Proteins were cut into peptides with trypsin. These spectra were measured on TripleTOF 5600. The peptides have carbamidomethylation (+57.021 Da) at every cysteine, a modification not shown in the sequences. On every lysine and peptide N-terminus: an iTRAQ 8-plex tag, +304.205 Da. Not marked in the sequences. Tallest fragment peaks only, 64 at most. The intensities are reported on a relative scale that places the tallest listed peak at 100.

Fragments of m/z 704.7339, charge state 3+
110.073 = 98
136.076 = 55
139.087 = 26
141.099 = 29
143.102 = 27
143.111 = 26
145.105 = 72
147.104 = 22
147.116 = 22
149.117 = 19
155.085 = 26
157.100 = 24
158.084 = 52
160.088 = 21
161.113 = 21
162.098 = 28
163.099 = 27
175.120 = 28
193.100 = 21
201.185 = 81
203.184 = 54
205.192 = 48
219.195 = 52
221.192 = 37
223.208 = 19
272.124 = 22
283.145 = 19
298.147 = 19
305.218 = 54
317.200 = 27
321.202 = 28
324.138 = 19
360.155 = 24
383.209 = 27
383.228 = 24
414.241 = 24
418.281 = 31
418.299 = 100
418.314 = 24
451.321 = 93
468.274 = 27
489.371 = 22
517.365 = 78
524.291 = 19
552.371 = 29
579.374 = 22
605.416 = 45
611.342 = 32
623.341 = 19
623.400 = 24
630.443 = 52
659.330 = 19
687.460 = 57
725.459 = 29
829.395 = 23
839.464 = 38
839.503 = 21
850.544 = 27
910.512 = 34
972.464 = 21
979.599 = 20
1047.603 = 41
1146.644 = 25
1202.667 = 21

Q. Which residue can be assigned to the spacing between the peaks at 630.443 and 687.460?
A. Delta = 57.017; match: glycine (G) (residue mass 57.021).

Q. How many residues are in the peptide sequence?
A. Its length is 14 residues.

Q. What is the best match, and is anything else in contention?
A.
* IVIGYQSHADTATK (confidence 0.99)

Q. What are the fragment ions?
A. 451.321 -> y1 +K, 552.371 -> y2 +T, 623.400 -> y3 +A, 839.464 -> y5 +DT, 910.512 -> y6 +A, 524.291 -> y7(2+) +H, 418.299 -> b1 +I, 517.365 -> b2 +V, 630.443 -> b3 +I, 687.460 -> b4 +G, 850.544 -> b5 +Y, 1202.667 -> b8 +QSH, 1047.603 -> b7-18, 489.371 -> a2, 110.073 -> H immonium, 136.076 -> Y immonium

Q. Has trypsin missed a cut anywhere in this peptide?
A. Zero missed sites.

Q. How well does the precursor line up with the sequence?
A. Theoretical m/z = 704.7352, thus error = -1.8 ppm.